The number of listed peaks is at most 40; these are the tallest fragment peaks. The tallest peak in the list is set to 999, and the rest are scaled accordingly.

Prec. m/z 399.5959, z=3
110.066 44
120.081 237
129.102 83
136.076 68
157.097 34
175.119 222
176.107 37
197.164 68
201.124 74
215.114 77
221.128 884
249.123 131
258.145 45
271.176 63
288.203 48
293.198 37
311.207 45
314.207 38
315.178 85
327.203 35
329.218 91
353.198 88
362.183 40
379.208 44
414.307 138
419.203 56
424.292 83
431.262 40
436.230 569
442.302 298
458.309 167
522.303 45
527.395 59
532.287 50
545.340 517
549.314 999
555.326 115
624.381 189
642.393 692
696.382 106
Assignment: KSIIIPSGLLR (near certain)
Modified residues: none | Molecular formula: C55H101N15O14 | Share of listed intensity explained: 39% | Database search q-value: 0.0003 | Source protein: Peptidase M13 N-terminal domain-containing protein (g.19840, A0A1B6G491) | Order taken from the database: K1-I3, G8-L9
Peak annotations:
ion	m/z
y1	175.12
int SGL	258.15
y2-NH3	271.18
y2	288.20
b3-H2O	311.21
int SII	314.21
b3	329.22
a4	414.31
b4-H2O	424.29
b4	442.30
y4	458.31
y5	545.34
y6-H2O	624.38
y6	642.39

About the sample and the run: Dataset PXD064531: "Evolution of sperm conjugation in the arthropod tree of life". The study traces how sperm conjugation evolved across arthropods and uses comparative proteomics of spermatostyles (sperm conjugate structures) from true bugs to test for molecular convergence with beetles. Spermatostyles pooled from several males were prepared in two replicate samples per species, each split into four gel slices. Sample conditions: organism: Cuerna striata; material: spermatostyles (pooled from several males); extract: SDS-PAGE gel slice, in-gel tryptic digest; fraction: gel slice 2. The proteins were cleaved with trypsin. MS/MS acquired on Orbitrap Fusion Lumos.